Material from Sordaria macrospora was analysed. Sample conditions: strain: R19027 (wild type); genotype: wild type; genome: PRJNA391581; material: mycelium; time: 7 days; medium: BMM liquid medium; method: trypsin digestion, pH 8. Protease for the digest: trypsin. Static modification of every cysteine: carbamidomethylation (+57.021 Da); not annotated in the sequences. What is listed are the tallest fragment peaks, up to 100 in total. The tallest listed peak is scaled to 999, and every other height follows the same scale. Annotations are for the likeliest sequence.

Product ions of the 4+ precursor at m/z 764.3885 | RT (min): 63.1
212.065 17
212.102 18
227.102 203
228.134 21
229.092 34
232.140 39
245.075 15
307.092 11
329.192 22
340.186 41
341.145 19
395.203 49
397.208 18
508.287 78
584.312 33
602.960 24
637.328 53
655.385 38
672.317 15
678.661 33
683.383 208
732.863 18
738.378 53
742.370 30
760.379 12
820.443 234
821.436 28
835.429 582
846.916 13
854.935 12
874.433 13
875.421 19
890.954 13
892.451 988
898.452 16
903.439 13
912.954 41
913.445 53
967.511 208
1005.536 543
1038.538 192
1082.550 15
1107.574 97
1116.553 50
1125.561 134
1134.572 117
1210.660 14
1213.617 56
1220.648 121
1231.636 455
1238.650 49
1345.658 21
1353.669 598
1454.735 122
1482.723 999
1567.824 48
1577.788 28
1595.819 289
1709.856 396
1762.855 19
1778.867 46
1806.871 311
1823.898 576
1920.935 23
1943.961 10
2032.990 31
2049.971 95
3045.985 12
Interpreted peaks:
232.140	y2
395.203	y3
508.287	y4
637.328	y5
738.378	y6
835.429	y7
892.451	y8
1005.536	y9
1134.572	y10
1231.636	y11
1345.658	y12
329.192	b3
584.312	b6
683.383	b7
820.443	b8
967.511	b9
1038.538	b10
1125.561	b11
1238.650	b12
1353.669	b13
1482.723	b14
1595.819	b15
1709.856	b16
1823.898	b17
1920.935	b18
2049.971	b19
874.433	y8-H2O
875.421	y8-NH3
1116.553	y10-H2O
1213.617	y11-H2O
1107.574	b11-H2O
1220.648	b12-H2O
732.863	b14-H2O²⁺
1577.788	b15-H2O
846.916	b16-NH3²⁺
1806.871	b17-NH3
903.439	b17-H2O²⁺
2032.990	b19-NH3
655.385	a7
1210.660	a12
1454.735	a14
1567.824	a15
212.102	internal-NP
227.102	internal-PE
228.134	internal-IN
229.092	internal-NN
245.075	internal-DE
340.186	internal-PEL
341.145	internal-NPE
397.208	internal-PELG
Assignment: RTAPSAVHFASLDEINNPELGPTELYGR (0.99)
Modifications: none; Elemental formula: C134H208N38O44; Calculated mass: 3053.5207 Da; Mass error: +1.4 ppm; Cleavages seen: 22 of 27; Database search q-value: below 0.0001; Protein match: Uncharacterized protein (SMACR_03183, A0A8S8ZYU0); Residues: 169-196; Species: Sordaria macrospora; Neutral mass: 3053.525 Da; Specificity: one end was not made by the enzyme